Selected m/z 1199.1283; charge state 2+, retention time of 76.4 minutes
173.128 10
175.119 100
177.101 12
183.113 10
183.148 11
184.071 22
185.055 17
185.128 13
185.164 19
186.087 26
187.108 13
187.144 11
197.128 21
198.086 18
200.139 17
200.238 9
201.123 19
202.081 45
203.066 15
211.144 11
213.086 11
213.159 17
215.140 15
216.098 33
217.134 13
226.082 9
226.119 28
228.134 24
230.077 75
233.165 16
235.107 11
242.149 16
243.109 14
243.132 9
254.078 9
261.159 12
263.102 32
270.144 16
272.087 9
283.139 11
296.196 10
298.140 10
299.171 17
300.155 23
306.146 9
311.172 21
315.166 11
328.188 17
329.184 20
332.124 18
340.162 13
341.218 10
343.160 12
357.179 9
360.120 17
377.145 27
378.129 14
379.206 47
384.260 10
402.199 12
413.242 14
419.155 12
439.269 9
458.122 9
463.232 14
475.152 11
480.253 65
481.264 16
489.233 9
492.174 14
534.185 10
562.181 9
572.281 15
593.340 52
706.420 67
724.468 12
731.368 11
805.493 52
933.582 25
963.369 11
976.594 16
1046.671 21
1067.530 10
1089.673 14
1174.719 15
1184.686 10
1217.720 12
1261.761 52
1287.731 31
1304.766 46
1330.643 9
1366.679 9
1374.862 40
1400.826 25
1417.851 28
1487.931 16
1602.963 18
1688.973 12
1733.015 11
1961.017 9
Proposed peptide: none found
Precursor neutral mass: 2396.242 Da

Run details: The sample was digested using trypsin. The fragments were produced by HCD.